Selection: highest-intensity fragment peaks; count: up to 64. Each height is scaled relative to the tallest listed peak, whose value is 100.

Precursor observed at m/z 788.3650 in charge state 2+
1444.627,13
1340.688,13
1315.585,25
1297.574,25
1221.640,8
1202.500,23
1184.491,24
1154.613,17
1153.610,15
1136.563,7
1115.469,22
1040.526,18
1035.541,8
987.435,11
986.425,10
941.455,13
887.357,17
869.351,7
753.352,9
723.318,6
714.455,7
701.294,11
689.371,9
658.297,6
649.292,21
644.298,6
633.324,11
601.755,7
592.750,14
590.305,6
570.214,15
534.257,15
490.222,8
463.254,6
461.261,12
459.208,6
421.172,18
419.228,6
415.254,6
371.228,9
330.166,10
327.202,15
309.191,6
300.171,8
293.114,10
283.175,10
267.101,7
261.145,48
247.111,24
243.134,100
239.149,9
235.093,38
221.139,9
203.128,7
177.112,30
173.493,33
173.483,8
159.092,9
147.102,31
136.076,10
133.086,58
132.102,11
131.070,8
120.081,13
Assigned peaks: 120.081: imm F, 132.102: y1, 136.076: imm Y, 243.134: y2-18, 261.145: y2, 293.114: b2, 330.166: int(ESI), 459.208: int(ESIE), 461.261: y4, 590.305: y5, 689.371: y6, 701.294: b6, 869.351: b8-18, 887.357: b8, 986.425: b9, 987.435: b9 isotope, 1115.469: b10, 1184.491: b11-18, 1202.500: b11, 1297.574: b12-18, 1315.585: b12, 1444.627: b13
Candidates:
1. EYFGGFGEVESIEL (confident)
Modified residues: none | Molecular formula: C73H102N14O25 | Theoretical neutral mass: 1574.7141 Da | Precursor error: +0.9 ppm | Matched intensity: 42% | Bond coverage: 8 of 13 | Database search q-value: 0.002 | Source protein: Heterogeneous nuclear ribonucleoprotein D0 (HNRNPD, Q14103) | Observed mass: 1574.715 Da | Peptide ends: one end was not made by the enzyme | Order not fixed by the main ion series: E1-Y2, F3-F6, G7-E8

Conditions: This one is from Homo sapiens. The sample: strain: SH-SY5Y; material: conditioned culture medium (secretome); genotype: wild type; medium: serum-free RPMI. Protease used: trypsin. The fragmentation method was HCD, and the measurements were made on Orbitrap Fusion.